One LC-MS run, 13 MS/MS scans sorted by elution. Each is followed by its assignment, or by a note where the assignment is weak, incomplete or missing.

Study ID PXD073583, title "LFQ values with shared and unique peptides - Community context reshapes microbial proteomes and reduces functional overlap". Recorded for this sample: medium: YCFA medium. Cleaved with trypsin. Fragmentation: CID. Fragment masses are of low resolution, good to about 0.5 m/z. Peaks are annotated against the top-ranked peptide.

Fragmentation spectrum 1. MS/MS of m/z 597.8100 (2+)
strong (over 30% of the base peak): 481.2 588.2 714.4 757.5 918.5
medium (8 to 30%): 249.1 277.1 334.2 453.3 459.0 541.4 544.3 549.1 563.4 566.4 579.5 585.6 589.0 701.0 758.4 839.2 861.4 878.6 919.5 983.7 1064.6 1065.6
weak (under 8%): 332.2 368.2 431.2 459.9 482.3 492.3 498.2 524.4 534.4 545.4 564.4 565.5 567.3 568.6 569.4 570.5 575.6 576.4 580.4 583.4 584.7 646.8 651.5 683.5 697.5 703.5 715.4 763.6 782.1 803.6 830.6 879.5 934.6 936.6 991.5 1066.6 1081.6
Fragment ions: 249.1 -> a2; 277.1 -> b2; 332.2 -> y4; 334.2 -> b3; 431.2 -> y9^2; 453.3 -> a4; 481.2 -> b4; 482.3 -> b4 M+1; 541.4 -> y11^2; 544.3 -> y6; 545.4 -> y6 M+1; 566.4 -> a5; 714.4 -> y8; 715.4 -> y8 M+1; 861.4 -> y9; 918.5 -> y10; 919.5 -> y10 M+1; 991.5 -> b10; 1064.6 -> y11-17; 1065.6 -> y11-17 M+1; 1081.6 -> y11
Match: IYGFLGPN[+0.9840]GAGK (prob. 95%)

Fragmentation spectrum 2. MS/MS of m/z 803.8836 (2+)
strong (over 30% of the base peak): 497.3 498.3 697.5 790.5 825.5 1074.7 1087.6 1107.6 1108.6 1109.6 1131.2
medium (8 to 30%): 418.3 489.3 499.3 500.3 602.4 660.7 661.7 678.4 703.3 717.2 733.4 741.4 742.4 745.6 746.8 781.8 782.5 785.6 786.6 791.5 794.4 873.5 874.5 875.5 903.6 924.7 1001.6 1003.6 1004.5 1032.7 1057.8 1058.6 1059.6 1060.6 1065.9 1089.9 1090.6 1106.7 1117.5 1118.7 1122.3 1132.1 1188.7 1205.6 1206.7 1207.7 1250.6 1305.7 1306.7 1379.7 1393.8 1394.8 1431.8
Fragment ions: 418.3 -> y4; 489.3 -> y5; 602.4 -> y6; 703.3 -> b8; 733.4 -> y7; 790.5 -> y8; 791.5 -> y8 M+1; 794.4 -> parent-18^2; 873.5 -> b10; 903.6 -> y9; 1032.7 -> y10; 1117.5 -> b12; 1188.7 -> b13; 1305.7 -> y13; 1306.7 -> y13 M+1; 1431.8 -> b16
Match: GSGVSDAELGMLAGADR with an M+1 precursor (prob. 90%)

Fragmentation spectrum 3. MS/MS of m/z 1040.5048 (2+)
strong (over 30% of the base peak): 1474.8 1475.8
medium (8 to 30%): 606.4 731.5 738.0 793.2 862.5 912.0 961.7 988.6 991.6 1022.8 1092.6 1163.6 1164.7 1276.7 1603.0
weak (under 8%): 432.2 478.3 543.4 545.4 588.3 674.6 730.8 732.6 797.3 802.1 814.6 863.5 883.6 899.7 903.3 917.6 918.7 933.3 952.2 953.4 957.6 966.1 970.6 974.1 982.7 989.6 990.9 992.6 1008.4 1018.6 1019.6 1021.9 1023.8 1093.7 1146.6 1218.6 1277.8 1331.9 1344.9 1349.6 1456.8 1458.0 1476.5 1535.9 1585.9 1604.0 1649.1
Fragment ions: 432.2 -> y3; 478.3 -> b5; 545.4 -> y4; 588.3 -> b6-18; 606.4 -> b6; 731.5 -> y6; 732.6 -> y6 M+1; 738.0 -> y13^2; 793.2 -> y14-18^2; 802.1 -> y14^2; 862.5 -> y7; 863.5 -> y7 M+1; 883.6 -> y15^2; 899.7 -> b9-18; 912.0 -> y16^2; 917.6 -> b9; 918.7 -> b9 M+1; 961.7 -> y17^2; 970.6 -> b10-18; 988.6 -> b10; 989.6 -> b10 M+1; 991.6 -> y8; 992.6 -> y8 M+1; 1092.6 -> y9; 1093.7 -> y9 M+1; 1146.6 -> y10-17; 1163.6 -> y10; 1164.7 -> y10 M+1; 1218.6 -> b12; 1276.7 -> y11; 1277.8 -> y11 M+1; 1331.9 -> b13-18; 1349.6 -> b13; 1456.8 -> y13-18; 1458.0 -> y13-18 M+1; 1474.8 -> y13; 1475.8 -> y13 M+1; 1535.9 -> b15; 1585.9 -> y14-17; 1603.0 -> y14; 1604.0 -> y14 M+1
Match: SAVGYQPTLATEMGELQER (prob. 99%)

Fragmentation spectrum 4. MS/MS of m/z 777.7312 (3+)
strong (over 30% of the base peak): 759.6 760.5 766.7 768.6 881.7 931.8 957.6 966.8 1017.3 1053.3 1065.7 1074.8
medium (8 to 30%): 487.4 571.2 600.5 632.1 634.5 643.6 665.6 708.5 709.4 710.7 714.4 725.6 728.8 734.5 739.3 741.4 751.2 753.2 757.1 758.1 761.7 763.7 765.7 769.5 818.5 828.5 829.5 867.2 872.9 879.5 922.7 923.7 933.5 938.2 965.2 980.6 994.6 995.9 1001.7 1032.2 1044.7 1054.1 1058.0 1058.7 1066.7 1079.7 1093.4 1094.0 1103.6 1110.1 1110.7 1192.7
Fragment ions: 643.6 -> b13^2; 739.3 -> b7; 818.5 -> y6; 881.7 -> b9; 931.8 -> y17^2; 933.5 -> y7; 994.6 -> b10; 1053.3 -> y19^2; 1065.7 -> b11; 1066.7 -> b11 M+1; 1093.4 -> b20^2; 1103.6 -> y9
Match: IINEPTAAALAYGLDNEK[+43.0058]EQK (prob. 60%); alternatively other (prob. 40%)

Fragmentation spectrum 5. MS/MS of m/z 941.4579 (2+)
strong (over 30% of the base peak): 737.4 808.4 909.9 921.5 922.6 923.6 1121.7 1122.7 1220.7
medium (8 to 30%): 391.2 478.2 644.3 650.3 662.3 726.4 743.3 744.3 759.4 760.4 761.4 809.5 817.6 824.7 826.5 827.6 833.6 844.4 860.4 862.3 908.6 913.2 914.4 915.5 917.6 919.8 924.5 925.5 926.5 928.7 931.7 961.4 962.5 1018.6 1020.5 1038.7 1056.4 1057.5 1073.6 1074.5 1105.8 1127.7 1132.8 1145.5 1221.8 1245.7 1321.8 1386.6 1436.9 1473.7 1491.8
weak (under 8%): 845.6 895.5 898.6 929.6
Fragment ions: 391.2 -> y3; 478.2 -> y4; 644.3 -> b6-18; 650.3 -> y6; 662.3 -> b6; 737.4 -> y7; 743.3 -> b7-18; 744.3 -> b7-17; 761.4 -> b7; 808.4 -> y8; 809.5 -> y8 M+1; 833.6 -> y16^2; 844.4 -> b8-18; 862.3 -> b8; 921.5 -> y9; 922.6 -> y9 M+1; 961.4 -> b9; 1020.5 -> y10; 1074.5 -> b10; 1121.7 -> y11; 1122.7 -> y11 M+1; 1145.5 -> b11; 1220.7 -> y12; 1221.8 -> y12 M+1; 1321.8 -> y13; 1386.6 -> b14-18; 1436.9 -> y14; 1473.7 -> b15-18; 1491.8 -> b15
Match: DTNDN[+0.9840]TVTVIASTASPFK (prob. 55%); alternatively DTN[+0.9840]DNTVTVIASTASPFK (prob. 40%)

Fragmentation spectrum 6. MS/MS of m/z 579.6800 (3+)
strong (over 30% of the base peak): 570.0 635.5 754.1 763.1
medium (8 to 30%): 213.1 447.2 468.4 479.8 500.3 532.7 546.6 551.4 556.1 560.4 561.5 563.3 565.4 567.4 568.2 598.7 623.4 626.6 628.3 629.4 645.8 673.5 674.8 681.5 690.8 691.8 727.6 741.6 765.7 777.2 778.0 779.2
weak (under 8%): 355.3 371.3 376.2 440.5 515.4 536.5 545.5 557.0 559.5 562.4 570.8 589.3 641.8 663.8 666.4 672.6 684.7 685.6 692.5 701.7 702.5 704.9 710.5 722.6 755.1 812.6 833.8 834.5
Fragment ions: 213.1 -> b2; 355.3 -> b4; 376.2 -> y4; 447.2 -> y5; 468.4 -> b5; 479.8 -> y9^2; 536.5 -> y10^2; 560.4 -> y6; 565.4 -> b6; 635.5 -> y12^2; 666.4 -> b7; 673.5 -> y7; 681.5 -> b13^2; 727.6 -> y14^2; 754.1 -> y15-18^2; 763.1 -> y15^2; 812.6 -> y16^2
Match: IVAALPTINK[+43.0058]LIADGGK (prob. 85%); alternatively other (prob. 15%)

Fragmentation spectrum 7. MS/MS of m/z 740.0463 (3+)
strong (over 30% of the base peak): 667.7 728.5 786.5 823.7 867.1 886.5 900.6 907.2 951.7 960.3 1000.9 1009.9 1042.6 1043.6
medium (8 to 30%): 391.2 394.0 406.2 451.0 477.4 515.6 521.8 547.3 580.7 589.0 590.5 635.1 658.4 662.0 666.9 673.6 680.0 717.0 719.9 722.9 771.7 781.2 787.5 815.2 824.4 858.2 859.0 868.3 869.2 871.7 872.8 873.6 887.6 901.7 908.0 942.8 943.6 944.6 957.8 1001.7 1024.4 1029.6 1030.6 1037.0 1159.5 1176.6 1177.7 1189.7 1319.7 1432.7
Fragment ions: 394.0 -> y8^2; 406.2 -> y4; 451.0 -> y9^2; 477.4 -> y5; 515.6 -> y10^2; 521.8 -> b10^2; 589.0 -> y11^2; 590.5 -> y6; 658.4 -> b6; 666.9 -> y13^2; 717.0 -> b13^2; 781.2 -> y15^2; 786.5 -> y8; 787.5 -> y8 M+1; 815.2 -> b15^2; 867.1 -> y17^2; 871.7 -> b16^2; 886.5 -> b8; 887.6 -> b8 M+1; 900.6 -> y9; 901.7 -> y9 M+1; 907.2 -> b17^2; 943.6 -> b9; 944.6 -> b9 M+1; 957.8 -> b18^2; 960.3 -> y18^2; 1009.9 -> y19^2; 1029.6 -> y10; 1030.6 -> y10 M+1; 1042.6 -> b10; 1043.6 -> b10 M+1; 1176.6 -> y11; 1177.7 -> y11 M+1; 1189.7 -> b11; 1432.7 -> b13
Match: TVVWN[+0.9840]GPMGVFENPVLATGTK (prob. 95%)

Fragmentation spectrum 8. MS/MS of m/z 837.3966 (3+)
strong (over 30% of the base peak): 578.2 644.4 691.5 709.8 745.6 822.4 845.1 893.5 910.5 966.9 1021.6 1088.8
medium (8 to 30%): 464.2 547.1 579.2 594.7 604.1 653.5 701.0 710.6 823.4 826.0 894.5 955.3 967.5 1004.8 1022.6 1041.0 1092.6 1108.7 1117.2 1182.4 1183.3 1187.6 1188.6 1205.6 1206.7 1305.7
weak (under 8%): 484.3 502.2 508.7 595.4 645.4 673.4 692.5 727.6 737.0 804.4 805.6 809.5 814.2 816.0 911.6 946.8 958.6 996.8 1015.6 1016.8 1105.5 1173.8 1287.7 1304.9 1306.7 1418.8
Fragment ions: 464.2 -> y4; 484.3 -> b5-18; 502.2 -> b5; 547.1 -> y10^2; 578.2 -> y5; 579.2 -> y5 M+1; 604.1 -> b13^2; 673.4 -> y6-18; 691.5 -> y6; 692.5 -> y6 M+1; 701.0 -> b15-18^2; 709.8 -> b15^2; 745.6 -> b16^2; 809.5 -> b17^2; 822.4 -> y7; 823.4 -> y7 M+1; 845.1 -> b18^2; 893.5 -> y8; 894.5 -> y8 M+1; 910.5 -> b19^2; 966.9 -> b20^2; 1021.6 -> y9; 1022.6 -> y9 M+1; 1041.0 -> y21^2; 1088.8 -> b22^2; 1092.6 -> y10; 1105.5 -> b12; 1117.2 -> b23^2; 1173.8 -> b24-18^2; 1182.4 -> b24^2; 1187.6 -> y11-18; 1188.6 -> y11-17 or b13-18; 1205.6 -> y11; 1305.7 -> b14; 1306.7 -> b14 M+1; 1418.8 -> b15
Match: TN[+0.9840]DVAGDGTTTATVLAQAMINEGMK (prob. 85%); alternatively other (prob. 15%)

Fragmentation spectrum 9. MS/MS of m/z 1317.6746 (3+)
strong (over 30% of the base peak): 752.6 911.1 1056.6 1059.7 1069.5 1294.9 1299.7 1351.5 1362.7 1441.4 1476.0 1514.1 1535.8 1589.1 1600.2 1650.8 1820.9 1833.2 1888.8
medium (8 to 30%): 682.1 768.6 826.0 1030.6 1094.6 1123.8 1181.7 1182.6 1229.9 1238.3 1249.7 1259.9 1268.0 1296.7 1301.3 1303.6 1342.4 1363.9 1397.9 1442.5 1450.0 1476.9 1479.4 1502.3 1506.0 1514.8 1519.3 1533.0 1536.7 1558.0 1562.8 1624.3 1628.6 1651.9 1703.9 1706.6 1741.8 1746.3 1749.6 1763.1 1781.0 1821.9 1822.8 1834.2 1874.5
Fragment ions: 682.1 -> b14^2; 752.6 -> b8; 768.6 -> y12^2; 826.0 -> y13^2; 911.1 -> y15^2; 1056.6 -> b21-18^2; 1059.7 -> y18^2; 1069.5 -> y8; 1181.7 -> y20^2; 1182.6 -> y9; 1238.3 -> y21^2; 1249.7 -> b13; 1294.9 -> y22^2; 1342.4 -> y23-18^2; 1351.5 -> y23^2; 1362.7 -> b14; 1363.9 -> b14 M+1; 1441.4 -> b28^2; 1476.0 -> b15; 1476.9 -> b15 M+1; 1514.1 -> y26^2; 1535.8 -> y12; 1536.7 -> y12 M+1; 1589.1 -> b16; 1600.2 -> y28^2; 1650.8 -> y13; 1651.9 -> y13 M+1; 1703.9 -> b17; 1741.8 -> y31^2; 1749.6 -> b33^2; 1820.9 -> y15; 1821.9 -> y15 M+1; 1833.2 -> b18; 1834.2 -> b18 M+1; 1888.8 -> b35^2
Match: VGLAQALVGDPEVIILDEPTVGLDPQQINQMQDFMR with an M+1 precursor (prob. 90%)

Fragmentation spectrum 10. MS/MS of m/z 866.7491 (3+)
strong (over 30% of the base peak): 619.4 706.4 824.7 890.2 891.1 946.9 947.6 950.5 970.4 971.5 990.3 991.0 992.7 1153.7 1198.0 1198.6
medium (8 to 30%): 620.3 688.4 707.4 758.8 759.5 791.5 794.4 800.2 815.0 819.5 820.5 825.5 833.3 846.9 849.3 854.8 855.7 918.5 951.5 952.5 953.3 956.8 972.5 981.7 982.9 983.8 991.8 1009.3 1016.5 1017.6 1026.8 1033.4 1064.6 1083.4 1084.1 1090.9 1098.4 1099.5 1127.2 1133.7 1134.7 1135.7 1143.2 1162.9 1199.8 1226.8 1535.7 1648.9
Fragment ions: nothing assigned
Match: unidentified

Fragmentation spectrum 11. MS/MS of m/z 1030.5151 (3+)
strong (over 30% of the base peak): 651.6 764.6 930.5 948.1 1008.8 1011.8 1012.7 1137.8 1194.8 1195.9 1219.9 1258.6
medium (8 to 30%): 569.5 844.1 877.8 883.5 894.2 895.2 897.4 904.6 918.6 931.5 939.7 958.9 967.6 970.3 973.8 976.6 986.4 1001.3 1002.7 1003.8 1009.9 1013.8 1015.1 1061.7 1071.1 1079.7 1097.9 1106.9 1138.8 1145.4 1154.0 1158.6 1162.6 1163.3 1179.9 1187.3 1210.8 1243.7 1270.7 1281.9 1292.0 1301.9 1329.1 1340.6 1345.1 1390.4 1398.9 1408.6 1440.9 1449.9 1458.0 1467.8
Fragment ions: 569.5 -> y9^2; 651.6 -> y5; 764.6 -> y6; 877.8 -> y7; 897.4 -> b15^2; 948.1 -> b16^2; 976.6 -> b17^2; 1106.9 -> b19^2; 1137.8 -> y9; 1138.8 -> y9 M+1; 1163.3 -> b20^2; 1194.8 -> y10; 1195.9 -> y10 M+1; 1210.8 -> b21-18^2; 1219.9 -> b21^2; 1258.6 -> b10; 1408.6 -> b24^2; 1458.0 -> b25^2; 1467.8 -> y13
Match: DYIFDIDKFTSFEGDTGPYLLYTIVR with an M+1 precursor (prob. 90%)

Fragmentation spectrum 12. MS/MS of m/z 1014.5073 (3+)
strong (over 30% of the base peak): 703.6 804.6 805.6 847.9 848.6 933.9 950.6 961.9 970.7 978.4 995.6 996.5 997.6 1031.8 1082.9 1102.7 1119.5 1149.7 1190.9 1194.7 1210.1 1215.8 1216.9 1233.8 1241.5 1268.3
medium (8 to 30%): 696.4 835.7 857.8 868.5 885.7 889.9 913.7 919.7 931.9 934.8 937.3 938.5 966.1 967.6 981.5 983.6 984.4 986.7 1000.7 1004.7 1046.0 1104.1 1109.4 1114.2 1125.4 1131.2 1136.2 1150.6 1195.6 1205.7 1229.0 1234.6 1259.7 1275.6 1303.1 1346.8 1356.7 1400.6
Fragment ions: 696.4 -> y12^2; 703.6 -> y6; 805.6 -> b6; 847.9 -> y15^2; 913.7 -> y16^2; 1102.7 -> b9; 1149.7 -> y10; 1150.6 -> y10 M+1; 1215.8 -> b10; 1216.9 -> b10 M+1; 1233.8 -> b21^2; 1346.8 -> b11
Match: YRELQDIIAIMGMDELSDEDKLTVSR with an M+1 precursor (prob. 90%)

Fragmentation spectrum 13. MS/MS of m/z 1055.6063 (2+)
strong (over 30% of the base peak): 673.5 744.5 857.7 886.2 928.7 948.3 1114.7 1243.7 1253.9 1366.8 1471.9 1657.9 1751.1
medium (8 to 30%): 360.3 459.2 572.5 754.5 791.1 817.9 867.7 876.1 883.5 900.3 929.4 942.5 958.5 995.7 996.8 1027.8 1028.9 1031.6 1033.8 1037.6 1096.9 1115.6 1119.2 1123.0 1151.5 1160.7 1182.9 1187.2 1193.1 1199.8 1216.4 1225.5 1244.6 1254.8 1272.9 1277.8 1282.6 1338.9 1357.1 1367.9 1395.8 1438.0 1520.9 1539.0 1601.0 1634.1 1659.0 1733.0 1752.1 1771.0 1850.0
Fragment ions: 360.3 -> y3; 459.2 -> y4; 572.5 -> y5; 673.5 -> y6; 744.5 -> y7; 857.7 -> y8; 867.7 -> b8; 886.2 -> y17^2; 928.7 -> y9; 996.8 -> b9; 1114.7 -> y11; 1115.6 -> y11 M+1; 1182.9 -> b11; 1243.7 -> y12; 1244.6 -> y12 M+1; 1253.9 -> b12; 1254.8 -> b12 M+1; 1338.9 -> a13; 1366.8 -> b13; 1367.9 -> b13 M+1; 1438.0 -> b14; 1520.9 -> b15-18; 1539.0 -> b15; 1657.9 -> y16; 1659.0 -> y16 M+1; 1733.0 -> b17-18; 1751.1 -> b17; 1752.1 -> b17 M+1; 1771.0 -> y17; 1850.0 -> b18
Match: LLIIAEDVEGEALATLVVNK (prob. 99%)